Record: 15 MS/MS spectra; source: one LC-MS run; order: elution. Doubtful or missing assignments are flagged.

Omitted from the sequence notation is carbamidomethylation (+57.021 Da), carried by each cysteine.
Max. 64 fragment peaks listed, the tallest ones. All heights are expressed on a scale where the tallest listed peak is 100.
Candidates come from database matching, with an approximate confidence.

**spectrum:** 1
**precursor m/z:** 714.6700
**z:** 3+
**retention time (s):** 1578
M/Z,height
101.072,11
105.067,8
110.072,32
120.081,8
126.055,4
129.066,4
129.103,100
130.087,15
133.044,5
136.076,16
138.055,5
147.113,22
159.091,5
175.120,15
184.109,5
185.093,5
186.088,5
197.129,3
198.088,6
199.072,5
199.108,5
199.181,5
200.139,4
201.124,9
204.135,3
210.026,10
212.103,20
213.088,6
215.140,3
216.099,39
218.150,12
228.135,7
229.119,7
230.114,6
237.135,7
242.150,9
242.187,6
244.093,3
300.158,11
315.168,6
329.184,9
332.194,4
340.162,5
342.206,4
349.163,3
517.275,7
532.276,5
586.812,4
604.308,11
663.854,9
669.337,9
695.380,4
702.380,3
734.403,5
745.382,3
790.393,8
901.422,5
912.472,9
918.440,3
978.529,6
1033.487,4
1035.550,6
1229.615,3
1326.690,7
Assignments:
147.113	y1+ +K
218.150	y2+ +A
332.194	y3+ +N
517.275	y5+ +GQ
604.308	y6+ +S
790.393	y7+ +W
918.440	y8+ +Q
216.099	b2+ +SQ
329.184	b3+ +I
129.103	y1-H2O+
130.087	y1-NH3+
200.139	y2-H2O+
201.124	y2-NH3+
315.168	y3-NH3+
901.422	y8-NH3+
198.088	b2-H2O+
199.072	b2-NH3+
340.162	internal-PNQ
101.072	Imm-Q
159.091	Imm-W
Sequence: SQIQTPNPNQDQWSGQNAK selected as M+1
How sure: long shot
Could also be: SQIQTPN[Deamidated]PNQDQWSGQNAK - long shot; SQIQ[Deamidated]TPNPNQDQWSGQNAK - long shot; SQIQTPNPN[Deamidated]QDQWSGQNAK - long shot
Neutral mass: 2140.988 Da (M+1 peak)

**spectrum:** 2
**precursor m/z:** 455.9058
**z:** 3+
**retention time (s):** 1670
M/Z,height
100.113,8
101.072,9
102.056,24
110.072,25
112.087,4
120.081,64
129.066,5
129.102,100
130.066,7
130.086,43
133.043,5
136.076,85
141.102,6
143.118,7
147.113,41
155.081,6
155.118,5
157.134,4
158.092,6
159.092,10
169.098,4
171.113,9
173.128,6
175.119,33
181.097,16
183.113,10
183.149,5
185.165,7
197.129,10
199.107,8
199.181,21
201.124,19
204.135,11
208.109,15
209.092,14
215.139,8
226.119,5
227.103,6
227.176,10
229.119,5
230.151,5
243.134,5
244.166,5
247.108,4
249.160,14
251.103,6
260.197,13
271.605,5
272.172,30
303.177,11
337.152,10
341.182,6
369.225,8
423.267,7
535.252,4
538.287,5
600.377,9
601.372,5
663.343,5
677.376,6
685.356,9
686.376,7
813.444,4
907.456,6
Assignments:
147.113	y1+ +K
260.197	y2+ +L
538.287	y4+ +DY
685.356	y5+ +F
813.444	y6+ +K
226.119	b2+ +QP
341.182	b6++
129.102	y1-H2O+
130.086	y1-NH3+
208.109	b2-H2O+
209.092	b2-NH3+
337.152	b3-H2O+
535.252	b5-H2O+
663.343	b6-H2O+
101.072	a1+
102.056	Imm-E
120.081	Imm-F
136.076	Imm-Y
Sequence: QPEPTKFDYLK
How sure: near certain
Could also be: none in contention
Neutral mass: 1364.696 Da
Stretches of unproven order: Q1-P2, E3-T5, D8-Y9

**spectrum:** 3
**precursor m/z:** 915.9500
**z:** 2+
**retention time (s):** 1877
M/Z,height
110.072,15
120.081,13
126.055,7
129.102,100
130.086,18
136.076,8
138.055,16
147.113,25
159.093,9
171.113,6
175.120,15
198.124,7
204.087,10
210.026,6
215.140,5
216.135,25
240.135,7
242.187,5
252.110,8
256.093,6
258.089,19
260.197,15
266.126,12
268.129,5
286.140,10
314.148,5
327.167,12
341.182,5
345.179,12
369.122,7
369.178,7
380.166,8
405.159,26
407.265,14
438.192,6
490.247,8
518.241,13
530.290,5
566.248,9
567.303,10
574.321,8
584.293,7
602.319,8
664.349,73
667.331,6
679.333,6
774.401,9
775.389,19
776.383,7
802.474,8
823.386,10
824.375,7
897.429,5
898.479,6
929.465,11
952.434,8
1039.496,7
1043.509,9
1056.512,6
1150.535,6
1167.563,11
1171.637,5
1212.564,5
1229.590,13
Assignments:
147.113	y1+ +K
260.197	y2+ +L
407.265	y3+ +F
567.303	y4+ +C
664.349	y5+ +P
929.465	y7+ +HQ
1043.509	y8+ +N
1229.590	y9+ +W
216.135	b2+ +SK
345.179	b3+ +E
602.319	b6+ +GSI
1039.496	b9+ +WNH
1167.563	b10+ +Q
129.102	y1-H2O+
130.086	y1-NH3+
242.187	y2-H2O+
775.389	y6-NH3+
1212.564	y9-NH3+
198.124	b2-H2O+
327.167	b3-H2O+
1150.535	b10-NH3+
574.321	a6+
252.110	internal-NH
258.089	internal-PC
266.126	internal-HQ
380.166	internal-NHQ
405.159	internal-PCF
438.192	internal-WNH
518.241	internal-PCFL
566.248	internal-WNHQ
110.072	Imm-H
120.081	Imm-F
159.093	Imm-W
Sequence: SKEGSIWNHQPCFLK
How sure: near certain
Could also be: none in contention
Neutral mass: 1829.885 Da
Stretches of unproven order: S1-K2, G4-I6

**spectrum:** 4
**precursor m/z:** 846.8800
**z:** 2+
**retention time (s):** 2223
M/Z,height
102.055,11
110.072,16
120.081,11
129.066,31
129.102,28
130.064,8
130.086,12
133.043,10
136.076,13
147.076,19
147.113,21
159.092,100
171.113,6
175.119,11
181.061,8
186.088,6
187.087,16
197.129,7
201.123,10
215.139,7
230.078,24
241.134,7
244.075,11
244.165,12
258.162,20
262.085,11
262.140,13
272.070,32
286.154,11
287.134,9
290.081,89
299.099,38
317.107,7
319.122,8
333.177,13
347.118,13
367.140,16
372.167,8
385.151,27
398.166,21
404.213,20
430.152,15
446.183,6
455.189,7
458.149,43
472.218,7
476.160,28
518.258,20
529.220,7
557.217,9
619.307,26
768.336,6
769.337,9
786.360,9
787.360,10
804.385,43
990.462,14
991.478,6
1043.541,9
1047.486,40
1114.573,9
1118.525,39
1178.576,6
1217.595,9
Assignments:
147.113	y1+ +K
262.140	y2+ +D
333.177	y3+ +A
404.213	y4+ +A
518.258	y5+ +N
619.307	y6+ +T
804.385	y8+ +GQ
990.462	y9+ +W
1047.486	y10+ +G
1118.525	y11+ +A
1217.595	y12+ +V
290.081	b2+ +EC
476.160	b3+ +W
129.102	y1-H2O+
130.086	y1-NH3+
787.360	y8-NH3+
272.070	b2-H2O+
458.149	b3-H2O+
557.217	b4-H2O+
102.055	a1+
262.085	a2+
129.066	internal-AG
171.113	internal-VA
186.088	internal-GQ
258.162	internal-WV-CO
286.154	internal-WV
287.134	internal-GQT
319.122	internal-CW-CO
347.118	internal-CW
372.167	internal-WGQ
446.183	internal-CWV
133.043	Imm-C(cam)
159.092	Imm-W
Sequence: ECWVAGWGQTNAADK
How sure: near certain
Could also be: none in contention
Neutral mass: 1691.745 Da
Stretches of unproven order: E1-C2, G8-Q9

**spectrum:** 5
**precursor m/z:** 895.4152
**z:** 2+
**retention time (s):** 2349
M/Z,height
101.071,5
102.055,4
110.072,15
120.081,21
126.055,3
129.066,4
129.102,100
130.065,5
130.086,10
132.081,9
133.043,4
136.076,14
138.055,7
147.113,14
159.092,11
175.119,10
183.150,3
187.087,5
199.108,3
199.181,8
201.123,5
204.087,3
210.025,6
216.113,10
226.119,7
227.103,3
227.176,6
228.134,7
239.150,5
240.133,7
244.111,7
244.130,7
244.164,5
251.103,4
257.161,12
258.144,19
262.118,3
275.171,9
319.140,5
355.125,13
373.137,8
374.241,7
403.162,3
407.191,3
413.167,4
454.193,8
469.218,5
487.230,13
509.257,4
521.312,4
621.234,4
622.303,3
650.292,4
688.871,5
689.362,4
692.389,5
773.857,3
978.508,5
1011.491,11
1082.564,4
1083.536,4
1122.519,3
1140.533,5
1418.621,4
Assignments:
147.113	y1+ +K
275.171	y2+ +Q
374.241	y3+ +V
521.312	y4+ +F
1011.491	y9+
1140.533	y10+ +E
1418.621	y12+ +DY
773.857	y13++ +K
244.111	b2+ +GW
487.230	b4+ +KD
650.292	b5+ +Y
129.102	y1-H2O+
130.086	y1-NH3+
257.161	y2-H2O+
258.144	y2-NH3+
1122.519	y10-H2O+
469.218	b4-H2O+
216.113	a2+
622.303	a5+
262.118	internal-GFG
319.140	internal-FGN
407.191	internal-KDY
101.071	Imm-Q
102.055	Imm-E
120.081	Imm-F
136.076	Imm-Y
159.092	Imm-W
Sequence: GWKDYEN[Deamidated]GFGNFVQK
How sure: likely
Could also be: GWKDYENGFGN[Deamidated]FVQK - long shot
These differ only in where the modification sits.
Neutral mass: 1788.816 Da

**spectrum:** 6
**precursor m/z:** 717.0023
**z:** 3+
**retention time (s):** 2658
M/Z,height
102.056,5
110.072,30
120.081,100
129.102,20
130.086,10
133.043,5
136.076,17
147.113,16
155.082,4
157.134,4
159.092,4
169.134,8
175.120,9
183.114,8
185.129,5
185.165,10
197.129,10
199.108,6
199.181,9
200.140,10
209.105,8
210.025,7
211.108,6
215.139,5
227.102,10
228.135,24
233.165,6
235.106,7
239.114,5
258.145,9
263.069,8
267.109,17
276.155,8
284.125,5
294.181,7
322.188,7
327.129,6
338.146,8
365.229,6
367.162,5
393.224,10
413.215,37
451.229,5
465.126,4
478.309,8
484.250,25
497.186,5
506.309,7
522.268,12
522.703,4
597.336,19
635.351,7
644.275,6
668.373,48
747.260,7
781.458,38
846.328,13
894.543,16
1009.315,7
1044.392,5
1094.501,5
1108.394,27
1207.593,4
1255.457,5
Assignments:
147.113	y1+ +K
276.155	y2+ +E
413.215	y3+ +H
484.250	y4+ +A
597.336	y5+ +L
668.373	y6+ +A
781.458	y7+ +I
894.543	y8+ +L
197.129	b2+ +VP
644.275	b6+
846.328	b8+ +SD
1108.394	b10+ +M[Oxidation]D
1255.457	b11+ +F
129.102	y1-H2O+
130.086	y1-NH3+
258.145	y2-H2O+
1044.392	b10-CH4SO+
169.134	a2+
157.134	internal-IA-CO
185.129	internal-IA
199.108	internal-PE-CO
209.105	internal-AH
227.102	internal-PE
239.114	internal-HE-CO
263.069	internal-DM[Oxidation]
267.109	internal-HE
284.125	internal-PEG
322.188	internal-LAH
338.146	internal-AHE
393.224	internal-ALAH
451.229	internal-LAHE
465.126	internal-SDM[Oxidation]D
102.056	Imm-E
110.072	Imm-H
120.081	Imm-F
133.043	Imm-C(cam)
Sequence: VPEGTCSDM[Oxidation]DFLIALAHEK
How sure: near certain
Could also be: none in contention
Neutral mass: 2147.985 Da
Stretches of unproven order: V1-P2, E3-C6, S7-D8, M9-D10

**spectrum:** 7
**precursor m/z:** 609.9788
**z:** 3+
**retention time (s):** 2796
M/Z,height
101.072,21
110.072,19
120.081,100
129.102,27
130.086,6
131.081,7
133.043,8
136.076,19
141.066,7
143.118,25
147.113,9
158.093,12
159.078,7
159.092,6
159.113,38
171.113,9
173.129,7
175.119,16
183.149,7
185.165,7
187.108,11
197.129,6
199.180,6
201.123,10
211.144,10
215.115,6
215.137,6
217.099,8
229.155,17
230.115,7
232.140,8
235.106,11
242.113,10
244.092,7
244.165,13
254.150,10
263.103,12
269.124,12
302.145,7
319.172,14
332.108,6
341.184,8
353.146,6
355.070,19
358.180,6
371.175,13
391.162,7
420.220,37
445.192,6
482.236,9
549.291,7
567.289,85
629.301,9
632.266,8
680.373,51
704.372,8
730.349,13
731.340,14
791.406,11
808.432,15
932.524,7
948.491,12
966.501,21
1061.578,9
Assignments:
175.119	y1+ +R
232.140	y2+ +G
319.172	y3+ +S
420.220	y4+ +T
567.289	y5+ +F
680.373	y6+ +I
808.432	y7+ +Q
966.501	y9+ +GT
263.103	b2+ +FD
391.162	b3+ +Q
158.093	y1-NH3+
215.115	y2-NH3+
302.145	y3-NH3+
791.406	y7-NH3+
948.491	y9-H2O+
1061.578	y10-H2O+
632.266	b6-H2O+
731.340	b7-H2O+
235.106	a2+
131.081	internal-SA-CO
141.066	internal-SA-H2O
143.118	internal-LG-CO
159.078	internal-SA
171.113	internal-LG
173.129	internal-TV-CO
201.123	internal-TV
230.115	internal-TQ
244.092	internal-DQ
101.072	Imm-Q
120.081	Imm-F
Sequence: FDQSATVLGTQIFTSGR
How sure: near certain
Could also be: none in contention
Neutral mass: 1826.915 Da
Stretches of unproven order: F1-D2, S4-L8, G9-T10

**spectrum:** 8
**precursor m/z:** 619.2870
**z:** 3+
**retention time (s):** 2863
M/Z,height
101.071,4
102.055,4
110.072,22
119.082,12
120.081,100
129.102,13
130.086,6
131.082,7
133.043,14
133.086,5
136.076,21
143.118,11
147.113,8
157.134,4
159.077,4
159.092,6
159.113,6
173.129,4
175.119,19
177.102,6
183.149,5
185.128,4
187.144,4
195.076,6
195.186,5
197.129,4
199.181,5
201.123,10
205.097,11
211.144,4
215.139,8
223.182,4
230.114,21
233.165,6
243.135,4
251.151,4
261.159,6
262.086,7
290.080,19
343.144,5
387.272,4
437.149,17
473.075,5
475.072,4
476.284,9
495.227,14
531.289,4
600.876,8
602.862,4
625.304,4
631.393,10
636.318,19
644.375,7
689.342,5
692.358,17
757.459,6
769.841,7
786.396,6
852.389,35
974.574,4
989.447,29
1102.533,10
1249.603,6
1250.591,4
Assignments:
175.119	y1+ +R
476.284	y4+ +STL
692.358	y6+ +SE
852.389	y7+ +C
989.447	y8+ +H
495.227	y8++
1102.533	y9+ +L
1249.603	y10+ +F
625.304	y10++
769.841	y12++ +CE
205.097	b2+ +FG
177.102	a2+
187.144	internal-TL-CO
197.129	internal-TL-H2O
215.139	internal-TL
233.165	internal-FL-CO
251.151	internal-LH
261.159	internal-FL
262.086	internal-CE-CO
290.080	internal-CE
437.149	internal-CEF
102.055	Imm-E
110.072	Imm-H
120.081	Imm-F
133.043	Imm-C(cam)
Sequence: FGICEFLHCSESTLR
How sure: near certain
Could also be: none in contention
Neutral mass: 1854.839 Da
Stretches of unproven order: F1-G2, C4-E5, S10-E11, S12-L14

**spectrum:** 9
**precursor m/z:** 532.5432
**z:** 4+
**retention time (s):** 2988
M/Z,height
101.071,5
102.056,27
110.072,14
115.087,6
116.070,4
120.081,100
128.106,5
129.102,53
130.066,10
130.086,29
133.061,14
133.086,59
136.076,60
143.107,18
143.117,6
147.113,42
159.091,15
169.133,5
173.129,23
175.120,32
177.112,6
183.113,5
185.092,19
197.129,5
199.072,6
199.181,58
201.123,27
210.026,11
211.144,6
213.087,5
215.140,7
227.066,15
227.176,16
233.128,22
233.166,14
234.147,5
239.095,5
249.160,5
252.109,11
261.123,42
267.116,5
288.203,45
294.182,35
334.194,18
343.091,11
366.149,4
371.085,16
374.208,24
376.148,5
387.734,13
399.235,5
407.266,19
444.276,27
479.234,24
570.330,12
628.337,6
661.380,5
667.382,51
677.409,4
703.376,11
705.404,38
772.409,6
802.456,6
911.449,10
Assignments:
147.113	y1+ +K
294.182	y2+ +F
407.266	y3+ +L
570.330	y4+ +Y
667.382	y5+ +P
334.194	y5++
911.449	y7+ +ED
227.176	b2+ +LI
705.404	b6+
802.456	b7+ +P
129.102	y1-H2O+
130.086	y1-NH3+
199.181	a2+
677.409	a6+
173.129	internal-TV-CO
183.113	internal-TV-H2O
185.092	internal-DP-CO
197.129	internal-LT-H2O
201.123	internal-TV
211.144	internal-PL
213.087	internal-DP
215.140	internal-LT
233.128	internal-PY-CO
252.109	internal-NH
261.123	internal-PY
374.208	internal-PYL
376.148	internal-DPY
479.234	internal-LNHN
102.056	Imm-E
110.072	Imm-H
120.081	Imm-F
136.076	Imm-Y
Sequence: LILNHNPLTTVEDPYLFK
How sure: near certain
Could also be: none in contention
Neutral mass: 2126.144 Da
Stretches of unproven order: L3-N6, L8-V11, E12-D13

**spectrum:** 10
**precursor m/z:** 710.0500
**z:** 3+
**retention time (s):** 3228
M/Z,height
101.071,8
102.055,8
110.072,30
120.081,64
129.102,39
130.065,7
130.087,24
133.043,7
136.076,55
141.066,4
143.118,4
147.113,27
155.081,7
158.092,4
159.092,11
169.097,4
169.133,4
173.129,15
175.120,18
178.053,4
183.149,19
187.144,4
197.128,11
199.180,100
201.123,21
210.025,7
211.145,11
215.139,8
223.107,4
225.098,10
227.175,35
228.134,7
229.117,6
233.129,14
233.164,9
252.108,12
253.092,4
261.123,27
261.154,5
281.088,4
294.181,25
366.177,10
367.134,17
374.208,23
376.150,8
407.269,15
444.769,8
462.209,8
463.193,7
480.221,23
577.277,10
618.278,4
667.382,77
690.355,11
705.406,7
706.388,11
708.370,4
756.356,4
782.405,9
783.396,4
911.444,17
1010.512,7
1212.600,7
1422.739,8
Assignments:
147.113	y1+ +K
294.181	y2+ +F
407.269	y3+ +L
667.382	y5+ +PY
782.405	y6+ +D
911.444	y7+ +E
1010.512	y8+ +V
1212.600	y10+ +TT
1422.739	y12+ +PL
227.175	b2+ +LI
706.388	b6+
129.102	y1-H2O+
130.087	y1-NH3+
199.180	a2+
173.129	internal-TV-CO
183.149	internal-PL-CO
187.144	internal-LT-CO
197.128	internal-LT-H2O
201.123	internal-TV
211.145	internal-PL
215.139	internal-LT
225.098	internal-N[Deamidated]H-CO
229.117	internal-LN[Deamidated]
233.129	internal-PY-CO
252.108	internal-HN
253.092	internal-N[Deamidated]H
261.123	internal-PY
366.177	internal-LN[Deamidated]H
367.134	internal-N[Deamidated]HN
374.208	internal-PYL
376.150	internal-DPY
480.221	internal-LN[Deamidated]HN
102.055	Imm-E
110.072	Imm-H
120.081	Imm-F
136.076	Imm-Y
Sequence: LILN[Deamidated]HNPLTTVEDPYLFK
How sure: toss-up
Could also be: LILNHN[Deamidated]PLTTVEDPYLFK - toss-up
These differ only in where the modification sits.
Neutral mass: 2127.128 Da

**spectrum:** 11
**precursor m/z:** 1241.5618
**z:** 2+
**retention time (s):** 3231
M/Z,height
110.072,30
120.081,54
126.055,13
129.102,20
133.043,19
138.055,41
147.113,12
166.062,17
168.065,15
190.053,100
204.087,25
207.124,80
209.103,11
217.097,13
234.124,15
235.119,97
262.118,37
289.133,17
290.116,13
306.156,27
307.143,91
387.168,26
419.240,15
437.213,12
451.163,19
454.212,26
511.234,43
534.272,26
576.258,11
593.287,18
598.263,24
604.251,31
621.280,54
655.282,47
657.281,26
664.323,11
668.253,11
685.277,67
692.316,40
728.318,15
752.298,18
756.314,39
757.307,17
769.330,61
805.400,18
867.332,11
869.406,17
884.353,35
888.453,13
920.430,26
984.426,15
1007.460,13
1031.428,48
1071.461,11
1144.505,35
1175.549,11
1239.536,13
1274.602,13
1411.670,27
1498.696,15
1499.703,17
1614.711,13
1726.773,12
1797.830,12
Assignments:
147.113	y1+ +K
307.143	y2+ +C
454.212	y3+ +F
511.234	y4+ +G
598.263	y5+ +S
655.282	y6+ +G
769.330	y7+ +N
884.353	y8+ +D
1031.428	y9+ +F
1144.505	y10+ +I
1411.670	y13+ +PAV
1498.696	y14+ +S
1797.830	y17+ +ALD
190.053	b1+ +[Acetyl]-M[Oxidation]
451.163	b3+ +FN
685.277	b5+ +PH
756.314	b6+ +A
869.406	b7+ +L
984.426	b8+ +D
1071.461	b9+ +S
1239.536	b11+ +PA
129.102	y1-H2O+
289.133	y2-H2O+
290.116	y2-NH3+
752.298	y7-NH3+
867.332	y8-NH3+
387.168	b3-CH4SO+
621.280	b5-CH4SO+
668.253	b5-NH3+
692.316	b6-CH4SO+
805.400	b7-CH4SO+
920.430	b8-CH4SO+
1007.460	b9-CH4SO+
1175.549	b11-CH4SO+
657.281	a5+
728.318	a6+
207.124	internal-PH-CO
209.103	internal-HA
234.124	internal-FN-CO
235.119	internal-PH
262.118	internal-FN
306.156	internal-PHA
419.240	internal-PHAL
437.213	internal-HALD
110.072	Imm-H
120.081	Imm-F
133.043	Imm-C(cam)
1499.703	y14+ iso1
Sequence: [Acetyl]-M[Oxidation]FNPHALDSPAVIFDNGSGFCK
How sure: near certain
Could also be: none in contention
Neutral mass: 2481.109 Da
Stretches of unproven order: F2-N3, P4-H5, P10-A11

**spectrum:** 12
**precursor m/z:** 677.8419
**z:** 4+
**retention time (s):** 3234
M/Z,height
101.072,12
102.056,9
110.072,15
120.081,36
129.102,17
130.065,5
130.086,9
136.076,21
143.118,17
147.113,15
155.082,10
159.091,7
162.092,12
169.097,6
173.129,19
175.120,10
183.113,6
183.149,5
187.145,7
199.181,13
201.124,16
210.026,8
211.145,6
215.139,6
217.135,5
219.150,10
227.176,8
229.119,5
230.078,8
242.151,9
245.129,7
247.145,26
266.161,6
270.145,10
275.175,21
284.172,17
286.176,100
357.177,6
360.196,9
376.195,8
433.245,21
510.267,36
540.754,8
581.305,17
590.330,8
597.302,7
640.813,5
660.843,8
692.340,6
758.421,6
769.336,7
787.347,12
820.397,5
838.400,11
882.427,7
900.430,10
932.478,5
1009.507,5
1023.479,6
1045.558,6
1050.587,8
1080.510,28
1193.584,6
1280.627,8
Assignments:
147.113	y1+ +K
284.172	y2+ +H
510.267	y4+ +PE
581.305	y5+ +A
838.400	y7+ +EQ
1023.479	y9+ +GQ
1080.510	y10+ +G
540.754	y10++
1193.584	y11+ +L
597.302	y11++
1280.627	y12+ +S
640.813	y12++
201.124	b2+ +LS
787.347	b7+
900.430	b8+ +L
129.102	y1-H2O+
130.086	y1-NH3+
266.161	y2-H2O+
692.340	y6-NH3+
820.397	y7-H2O+
183.113	b2-H2O+
769.336	b7-H2O+
882.427	b8-H2O+
173.129	a2+
101.072	Imm-Q
102.056	Imm-E
110.072	Imm-H
Sequence: LSNN[Deamidated]VEELLQSSLSLGGQEQAPEHK
How sure: toss-up
Could also be: LSN[Deamidated]NVEELLQSSLSLGGQEQAPEHK - toss-up
These differ only in where the modification sits.
Neutral mass: 2707.338 Da

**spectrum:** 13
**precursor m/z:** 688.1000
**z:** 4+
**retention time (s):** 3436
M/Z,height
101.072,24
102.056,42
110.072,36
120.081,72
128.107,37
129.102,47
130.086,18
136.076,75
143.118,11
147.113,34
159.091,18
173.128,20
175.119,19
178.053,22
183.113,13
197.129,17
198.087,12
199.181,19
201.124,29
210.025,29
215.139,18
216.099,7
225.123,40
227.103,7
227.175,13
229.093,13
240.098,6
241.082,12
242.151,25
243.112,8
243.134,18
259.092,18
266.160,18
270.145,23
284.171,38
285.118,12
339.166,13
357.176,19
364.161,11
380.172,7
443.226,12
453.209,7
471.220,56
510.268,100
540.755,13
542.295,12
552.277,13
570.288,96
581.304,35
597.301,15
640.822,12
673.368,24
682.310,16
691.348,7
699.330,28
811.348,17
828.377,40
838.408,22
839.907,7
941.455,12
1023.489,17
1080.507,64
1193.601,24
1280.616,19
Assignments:
147.113	y1+ +K
284.171	y2+ +H
510.268	y4+ +PE
581.304	y5+ +A
838.408	y7+ +EQ
1023.489	y9+ +GQ
1080.507	y10+ +G
540.755	y10++
1193.601	y11+ +L
597.301	y11++
1280.616	y12+ +S
640.822	y12++
243.134	b2+ +[Acetyl]-LS
357.176	b3+ +N
471.220	b4+ +N
570.288	b5+ +V
699.330	b6+ +E
828.377	b7+ +E
941.455	b8+ +L
129.102	y1-H2O+
130.086	y1-NH3+
266.160	y2-H2O+
691.348	y6-H2O+
839.907	y16-NH3++
225.123	b2-H2O+
339.166	b3-H2O+
453.209	b4-H2O+
552.277	b5-H2O+
682.310	b6-NH3+
811.348	b7-NH3+
128.107	a1+
215.139	a2+
443.226	a4+
542.295	a5+
173.128	internal-SL-CO
183.113	internal-SL-H2O
198.087	internal-QS-H2O
199.181	internal-LL-CO
201.124	internal-SL
216.099	internal-QS
227.103	internal-PE
227.175	internal-LL
229.093	internal-NN
241.082	internal-EE-H2O
242.151	internal-LQ
259.092	internal-EE
364.161	internal-PEH
101.072	Imm-Q
102.056	Imm-E
110.072	Imm-H
Sequence: [Acetyl]-LSNNVEELLQSSLSLGGQEQAPEHK
How sure: near certain
Could also be: none in contention
Neutral mass: 2748.371 Da
Stretches of unproven order: L1-S2, L9-L13, G17-Q18, E19-Q20, P22-E23

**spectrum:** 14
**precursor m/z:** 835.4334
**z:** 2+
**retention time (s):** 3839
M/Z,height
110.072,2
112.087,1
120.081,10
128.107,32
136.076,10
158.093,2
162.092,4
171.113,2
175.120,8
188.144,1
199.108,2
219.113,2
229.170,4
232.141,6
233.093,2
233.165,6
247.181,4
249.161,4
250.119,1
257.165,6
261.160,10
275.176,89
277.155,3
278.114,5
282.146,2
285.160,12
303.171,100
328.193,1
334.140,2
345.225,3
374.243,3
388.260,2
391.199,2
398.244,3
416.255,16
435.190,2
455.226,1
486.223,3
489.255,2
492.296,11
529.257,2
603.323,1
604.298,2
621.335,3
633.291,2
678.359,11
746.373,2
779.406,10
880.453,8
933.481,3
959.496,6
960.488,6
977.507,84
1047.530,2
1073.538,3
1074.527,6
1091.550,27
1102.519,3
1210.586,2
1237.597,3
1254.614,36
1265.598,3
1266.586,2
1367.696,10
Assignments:
175.120	y1+ +R
232.141	y2+ +G
345.225	y3+ +L
492.296	y4+ +F
621.335	y5+ +E
678.359	y6+ +G
779.406	y7+ +T
880.453	y8+ +T
977.507	y9+ +P
489.255	y9++
1091.550	y10+ +N
1254.614	y11+ +Y
1367.696	y12+ +I
303.171	b2+ +[Acetyl]-LF
416.255	b3+ +I
158.093	y1-NH3+
603.323	y5-H2O+
959.496	y9-H2O+
960.488	y9-NH3+
1073.538	y10-H2O+
1074.527	y10-NH3+
1237.597	y11-NH3+
285.160	b2-H2O+
398.244	b3-H2O+
128.107	a1+
275.176	a2+
388.260	a3+
171.113	internal-LG
199.108	internal-PT
233.165	internal-FI-CO
249.161	internal-IY-CO
250.119	internal-YN-CO
261.160	internal-FI
277.155	internal-IY
278.114	internal-YN
334.140	internal-GEF
391.199	internal-IYN
435.190	internal-TGEF
486.223	internal-PTTGE
633.291	internal-PTTGEF
112.087	Imm-R-NH3
120.081	Imm-F
136.076	Imm-Y
Sequence: [Acetyl]-LFIYNPTTGEFLGR
How sure: near certain
Could also be: none in contention
Neutral mass: 1668.852 Da
Stretches of unproven order: L1-F2

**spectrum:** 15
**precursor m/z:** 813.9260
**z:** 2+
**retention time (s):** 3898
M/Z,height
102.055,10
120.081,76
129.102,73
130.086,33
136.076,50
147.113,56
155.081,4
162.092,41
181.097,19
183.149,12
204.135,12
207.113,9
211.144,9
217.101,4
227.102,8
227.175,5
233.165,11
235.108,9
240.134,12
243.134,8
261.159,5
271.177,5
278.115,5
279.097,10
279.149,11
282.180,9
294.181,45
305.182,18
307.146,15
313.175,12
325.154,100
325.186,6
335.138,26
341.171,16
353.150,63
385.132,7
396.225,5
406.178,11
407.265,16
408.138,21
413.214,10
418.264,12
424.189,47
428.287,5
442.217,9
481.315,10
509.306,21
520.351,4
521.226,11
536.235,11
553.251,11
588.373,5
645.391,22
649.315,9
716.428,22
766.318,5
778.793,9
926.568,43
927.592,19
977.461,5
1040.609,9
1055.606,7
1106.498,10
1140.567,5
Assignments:
147.113	y1+ +K
204.135	y2+ +G
305.182	y3+ +T
418.264	y4+ +L
588.373	y6+ +GL
645.391	y7+ +G
716.428	y8+ +A
926.568	y10+ +PL
1040.609	y11+ +N
353.150	b2+ +[Acetyl]-FY
424.189	b3+ +A
129.102	y1-H2O+
130.086	y1-NH3+
335.138	b2-H2O+
406.178	b3-H2O+
162.092	a1+
325.154	a2+
183.149	internal-PL-CO
207.113	internal-YA-CO
211.144	internal-PL
227.175	internal-LL
235.108	internal-YA
278.115	internal-YN
282.180	internal-PLA
325.186	internal-NPL
396.225	internal-NPLA
509.306	internal-PLAGGL
120.081	Imm-F
136.076	Imm-Y
Sequence: [Acetyl]-FYAYNPLAGGLLTGK
How sure: very likely
Could also be: none in contention
Neutral mass: 1625.837 Da
Stretches of unproven order: F1-Y2, P6-L7, G10-L11

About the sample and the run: The sample was prepared from Homo sapiens. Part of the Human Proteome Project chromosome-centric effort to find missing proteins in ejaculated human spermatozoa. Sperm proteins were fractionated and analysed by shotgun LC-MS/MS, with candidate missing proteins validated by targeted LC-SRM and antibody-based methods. Ejaculated human spermatozoa proteins fractionated and trypsin-digested; shotgun LC-MS/MS on Q Exactive instruments, with targeted LC-SRM and immunohistochemistry validation. Experimental condition: material: ejaculated spermatozoa. The sample was digested using trypsin. Ion dissociation was performed by HCD.